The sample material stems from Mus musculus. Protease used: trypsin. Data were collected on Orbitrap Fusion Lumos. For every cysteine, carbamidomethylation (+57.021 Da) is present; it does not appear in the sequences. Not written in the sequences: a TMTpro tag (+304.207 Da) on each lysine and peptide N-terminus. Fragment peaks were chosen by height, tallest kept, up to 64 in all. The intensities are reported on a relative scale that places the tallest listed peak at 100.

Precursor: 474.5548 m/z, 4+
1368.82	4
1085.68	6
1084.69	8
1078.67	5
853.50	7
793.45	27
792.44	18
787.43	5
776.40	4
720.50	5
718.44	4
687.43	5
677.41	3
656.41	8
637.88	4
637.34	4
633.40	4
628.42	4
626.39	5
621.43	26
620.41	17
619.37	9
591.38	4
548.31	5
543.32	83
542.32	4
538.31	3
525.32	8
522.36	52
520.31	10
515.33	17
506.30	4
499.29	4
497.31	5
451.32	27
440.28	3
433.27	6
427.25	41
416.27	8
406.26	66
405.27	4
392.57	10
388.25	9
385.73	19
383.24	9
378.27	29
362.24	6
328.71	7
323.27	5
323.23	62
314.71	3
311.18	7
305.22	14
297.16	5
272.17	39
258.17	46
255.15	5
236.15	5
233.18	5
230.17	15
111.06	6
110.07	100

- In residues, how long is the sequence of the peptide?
  A total of 9 residues.

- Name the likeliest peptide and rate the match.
  THIKDVAAK (highly likely)

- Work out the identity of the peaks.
  451.32 (y1+) | 522.36 (y2+) | 620.41 (y6++) | 497.31 (y8+++) | 406.26 (b1+) | 543.32 (b2+) | 272.17 (b2++) | 656.41 (b3+) | 328.71 (b3++) | 687.43 (b7++) | 525.32 (b2-H2O+) | 378.27 (a1+) | 515.33 (a2+) | 628.42 (a3+) | 718.44 (KDVA internal) | 110.07 (immonium H) | 305.22 (tag ion)

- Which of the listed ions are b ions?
  b1, b2, b3 and b7.

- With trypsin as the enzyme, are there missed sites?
  Cleavage was missed after K4, for a total of 1.

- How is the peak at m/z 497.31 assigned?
  The peak at m/z 497.31 is y8+++: the last 8 residues (HIKDVAAK), charge 3+.

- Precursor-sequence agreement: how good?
  Calculated m/z 474.5528 implies an error of +4.2 ppm.